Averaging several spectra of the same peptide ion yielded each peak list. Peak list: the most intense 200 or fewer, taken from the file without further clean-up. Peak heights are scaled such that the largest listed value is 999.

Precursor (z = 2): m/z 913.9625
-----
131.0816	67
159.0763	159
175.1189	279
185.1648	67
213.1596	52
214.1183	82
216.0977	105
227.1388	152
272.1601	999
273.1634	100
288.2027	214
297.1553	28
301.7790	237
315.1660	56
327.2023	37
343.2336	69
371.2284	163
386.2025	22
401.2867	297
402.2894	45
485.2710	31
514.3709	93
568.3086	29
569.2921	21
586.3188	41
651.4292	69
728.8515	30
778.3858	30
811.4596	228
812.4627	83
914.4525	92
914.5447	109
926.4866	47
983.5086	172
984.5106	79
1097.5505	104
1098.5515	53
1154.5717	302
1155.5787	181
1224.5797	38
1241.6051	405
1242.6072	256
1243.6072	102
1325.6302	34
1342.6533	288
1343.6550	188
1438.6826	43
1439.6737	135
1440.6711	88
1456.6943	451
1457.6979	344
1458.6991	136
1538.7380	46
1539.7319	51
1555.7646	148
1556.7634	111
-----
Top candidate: SAIVNTSGNGDC(cam)HIILR (confidence 99%)
Elemental formula: C75H127N25O26S
Theoretical neutral mass: 1825.9105 Da
Intensity explained: 92%
Bond coverage: 15 of 16
Source protein: Phospho-2-dehydro-3-deoxyheptonate aldolase, Phe-sensitive (aroG, P0AB91)
Species: Escherichia coli
Peak annotations: 131.0816 is a2; 159.0763 is b2; 175.1189 is y1; 185.1648 is internal IV-CO; 213.1596 is internal IV; 214.1183 is internal VN; 216.0977 is internal NT; 272.1601 is b3; 273.1634 is b3 isotope; 288.2027 is y2; 297.1553 is internal VNT-H2O; 315.1660 is internal VNT; 327.2023 is internal IVN; 343.2336 is a4; 371.2284 is b4; 401.2867 is y3; 402.2894 is y3 isotope; 485.2710 is b5; 514.3709 is y4; 568.3086 is b6-H2O; 569.2921 is b6-NH3; 586.3188 is b6; 651.4292 is y5; 728.8515 is y13 2+; 778.3858 is y14 2+; 811.4596 is y6; 812.4627 is y6 isotope; 926.4866 is y7; 983.5086 is y8; 984.5106 is y8 isotope; 1097.5505 is y9; 1098.5515 is y9 isotope; 1154.5717 is y10; 1155.5787 is y10 isotope; 1224.5797 is y11-NH3; 1241.6051 is y11; 1242.6072 is y11 isotope; 1243.6072 is y11 2nd isotope; 1325.6302 is y12-NH3; 1342.6533 is y12; 1343.6550 is y12 isotope; 1438.6826 is y13-H2O; 1439.6737 is y13-NH3; 1440.6711 is y13-NH3 isotope; 1456.6943 is y13; 1457.6979 is y13 isotope; 1458.6991 is y13 2nd isotope; 1538.7380 is y14-NH3; 1539.7319 is b15; 1555.7646 is y14; 1556.7634 is y14 isotope

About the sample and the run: Sample species: Escherichia coli. Fragmentation type: HCD.